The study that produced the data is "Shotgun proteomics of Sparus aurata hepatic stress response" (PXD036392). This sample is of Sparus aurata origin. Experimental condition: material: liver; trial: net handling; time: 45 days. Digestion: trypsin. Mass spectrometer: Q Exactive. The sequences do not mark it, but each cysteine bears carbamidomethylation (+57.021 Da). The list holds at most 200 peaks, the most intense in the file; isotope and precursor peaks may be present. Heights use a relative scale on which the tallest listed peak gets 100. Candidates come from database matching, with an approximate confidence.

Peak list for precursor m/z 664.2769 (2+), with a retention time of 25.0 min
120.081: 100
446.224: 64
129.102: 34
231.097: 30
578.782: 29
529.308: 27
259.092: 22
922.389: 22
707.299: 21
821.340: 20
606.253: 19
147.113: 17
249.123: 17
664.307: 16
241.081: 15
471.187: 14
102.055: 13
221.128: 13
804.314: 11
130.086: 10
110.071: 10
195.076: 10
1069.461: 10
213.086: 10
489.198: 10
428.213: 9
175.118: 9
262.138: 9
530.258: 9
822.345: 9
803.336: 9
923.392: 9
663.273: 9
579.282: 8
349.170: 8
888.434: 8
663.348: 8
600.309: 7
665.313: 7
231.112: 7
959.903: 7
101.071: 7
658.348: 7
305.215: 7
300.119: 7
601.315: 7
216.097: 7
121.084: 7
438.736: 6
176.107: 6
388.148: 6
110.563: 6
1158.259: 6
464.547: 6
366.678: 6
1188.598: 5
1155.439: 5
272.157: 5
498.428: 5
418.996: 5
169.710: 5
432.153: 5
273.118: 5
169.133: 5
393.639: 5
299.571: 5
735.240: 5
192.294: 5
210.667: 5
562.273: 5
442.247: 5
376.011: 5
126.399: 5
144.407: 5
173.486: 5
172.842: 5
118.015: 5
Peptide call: EEFTNTCPSDK (0.99)
Molecular formula: C54H82N14O23S
Precursor mass error: -0.4 ppm
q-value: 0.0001
From protein: Chloride intracellular channel protein (CLIC4, A0A671WJR3)
Neutral mass: 1326.539 Da
Residues the ladder does not order: none
Identified fragments:
mz,ion
147.11,y1 +K
262.14,y2 +D
349.17,y3 +S
446.22,y4 +P
606.25,y5 +C
707.30,y6 +T
821.34,y7 +N
922.39,y8 +T
1069.46,y9 +F
259.09,b2 +EE
129.10,y1-H2O
130.09,y1-NH3
428.21,y4-H2O
803.34,y7-H2O
804.31,y7-NH3
241.08,b2-H2O
388.15,b3-H2O
489.20,b4-H2O
102.06,a1
231.10,a2
216.10,internal TN
221.13,internal FT-CO
231.11,internal FT-H2O
249.12,internal FT
300.12,internal PSD
120.08,imm. F
121.08,imm. F iso1
822.35,y7 iso1
923.39,y8 iso1